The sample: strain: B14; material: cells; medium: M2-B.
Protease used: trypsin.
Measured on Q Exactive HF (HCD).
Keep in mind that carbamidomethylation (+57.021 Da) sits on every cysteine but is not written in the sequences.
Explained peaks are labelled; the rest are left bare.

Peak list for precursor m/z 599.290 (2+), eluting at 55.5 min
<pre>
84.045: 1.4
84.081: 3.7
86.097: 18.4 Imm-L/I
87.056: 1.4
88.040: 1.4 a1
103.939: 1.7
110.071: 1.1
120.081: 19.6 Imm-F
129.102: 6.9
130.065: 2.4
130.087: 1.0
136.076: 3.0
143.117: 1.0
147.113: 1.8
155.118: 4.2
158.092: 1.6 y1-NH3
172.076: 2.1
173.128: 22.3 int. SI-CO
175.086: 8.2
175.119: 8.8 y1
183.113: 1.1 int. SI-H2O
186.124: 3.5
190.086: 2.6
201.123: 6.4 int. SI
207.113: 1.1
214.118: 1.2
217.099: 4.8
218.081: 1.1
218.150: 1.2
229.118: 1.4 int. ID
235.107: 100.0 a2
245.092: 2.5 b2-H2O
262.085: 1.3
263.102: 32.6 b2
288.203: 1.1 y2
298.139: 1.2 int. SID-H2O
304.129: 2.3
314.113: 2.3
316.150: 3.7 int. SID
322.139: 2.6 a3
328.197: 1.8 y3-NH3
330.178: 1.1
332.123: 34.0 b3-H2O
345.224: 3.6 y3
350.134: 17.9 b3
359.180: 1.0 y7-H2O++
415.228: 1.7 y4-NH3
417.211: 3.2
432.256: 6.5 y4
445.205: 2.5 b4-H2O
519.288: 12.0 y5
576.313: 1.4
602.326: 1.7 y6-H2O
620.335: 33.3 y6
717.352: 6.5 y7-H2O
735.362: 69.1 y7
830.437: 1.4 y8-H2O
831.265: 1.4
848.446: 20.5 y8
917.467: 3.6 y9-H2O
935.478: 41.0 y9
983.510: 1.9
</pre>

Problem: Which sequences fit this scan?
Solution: DFSIDTSSGIR (firm)